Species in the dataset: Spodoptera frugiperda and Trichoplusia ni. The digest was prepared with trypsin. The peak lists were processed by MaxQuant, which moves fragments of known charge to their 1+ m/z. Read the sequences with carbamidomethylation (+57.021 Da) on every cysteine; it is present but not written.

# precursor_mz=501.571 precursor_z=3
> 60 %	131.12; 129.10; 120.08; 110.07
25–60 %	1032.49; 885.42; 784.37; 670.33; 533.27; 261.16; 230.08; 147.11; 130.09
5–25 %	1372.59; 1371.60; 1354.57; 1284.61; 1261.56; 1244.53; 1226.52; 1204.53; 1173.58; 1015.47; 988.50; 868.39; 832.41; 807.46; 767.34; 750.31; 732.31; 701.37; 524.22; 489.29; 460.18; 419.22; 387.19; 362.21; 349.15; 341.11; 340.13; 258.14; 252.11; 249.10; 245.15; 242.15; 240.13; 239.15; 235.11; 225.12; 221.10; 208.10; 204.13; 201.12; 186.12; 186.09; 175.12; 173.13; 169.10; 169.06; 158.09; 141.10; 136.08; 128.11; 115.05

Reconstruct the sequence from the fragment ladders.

For precursor m/z 501.571 and charge 3+: neutral mass 1501.691 Da.

Take water plus a proton (19.018) as the start and read the y series from the C-terminus:
y1 147.11: +128.09 = K
y2 204.13: +57.02 = G
y3 261.16: +57.03 = G
y4 362.21: +101.05 = T
y5 419.22: +57.01 = G
y6 533.27: +114.05 = N
y7 670.33: +137.06 = H
y8 784.37: +114.04 = N
y9 885.42: +101.05 = T
y10 1032.49: +147.07 = F
y12 1204.53: +172.04 = a mass that would fit D + G
y13 1261.56: +57.03 = G
End of the y ladder to MH+: 241.14 = a mass that would fit L/I + Q

From these steps alone: <241.14>G<172.04>FTNHNGTGGK.

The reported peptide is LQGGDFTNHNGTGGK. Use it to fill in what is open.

LQ accounts for the 241.14 gap (calc. 241.143).
GD accounts for the 172.04 gap (calc. 172.048).
Calculated mass 1501.691 Da; observed 1501.691 Da.

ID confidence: 0.99
Peak assignments: 147.11 [y1], 204.13 [y2], 261.16 [y3], 362.21 [y4], 419.22 [y5], 533.27 [y6], 670.33 [y7], 784.37 [y8], 885.42 [y9], 1032.49 [y10], 1204.53 [y12], 1261.56 [y13], 242.15 [b2], 129.10 [y1-H2O], 130.09 [y1-NH3], 186.12 [y2-H2O], 767.34 [y8-NH3], 868.39 [y9-NH3], 1015.47 [y10-NH3], 1244.53 [y13-NH3], 1371.60 [y14-H2O], 1372.59 [y14-NH3], 225.12 [b2-NH3], 115.05 [internal GG], 158.09 [internal QG-CO], 186.09 [internal QG], 230.08 [internal GGD], 252.11 [internal NH], 110.07 [imm. H], 120.08 [imm. F]